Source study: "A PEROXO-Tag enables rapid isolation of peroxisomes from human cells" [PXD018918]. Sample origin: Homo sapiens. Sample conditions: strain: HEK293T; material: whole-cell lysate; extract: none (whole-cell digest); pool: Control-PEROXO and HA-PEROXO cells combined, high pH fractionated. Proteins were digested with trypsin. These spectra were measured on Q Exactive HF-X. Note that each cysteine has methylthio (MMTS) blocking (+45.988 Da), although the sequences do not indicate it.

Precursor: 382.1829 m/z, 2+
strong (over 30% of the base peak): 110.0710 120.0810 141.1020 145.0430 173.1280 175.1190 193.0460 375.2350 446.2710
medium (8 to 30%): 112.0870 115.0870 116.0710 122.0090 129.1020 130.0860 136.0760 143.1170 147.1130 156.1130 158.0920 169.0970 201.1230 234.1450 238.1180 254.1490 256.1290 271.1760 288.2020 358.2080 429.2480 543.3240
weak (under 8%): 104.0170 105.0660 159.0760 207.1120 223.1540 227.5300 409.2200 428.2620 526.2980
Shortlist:
- CAPASIR (prob. 0.99)
Backbone bonds with an ion: 5 of 6
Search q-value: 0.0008
From protein: Alkyldihydroxyacetonephosphate synthase, peroxisomal (AGPS, O00116)
Location: 413-419
Observed mass: 762.351 Da
Peak labels:
112.0870  immonium R-NH3
122.0090  a1
141.1020  int AP-CO
158.0920  y1-NH3
159.0760  int AS
169.0970  int AP
173.1280  int SI-CO
175.1190  y1
193.0460  a2
201.1230  int SI
238.1180  int PAS-H2O
256.1290  int PAS
271.1760  y2-NH3
288.2020  y2
358.2080  y3-NH3
375.2350  y3
428.2620  y4-H2O
429.2480  y4-NH3
446.2710  y4
526.2980  y5-NH3
543.3240  y5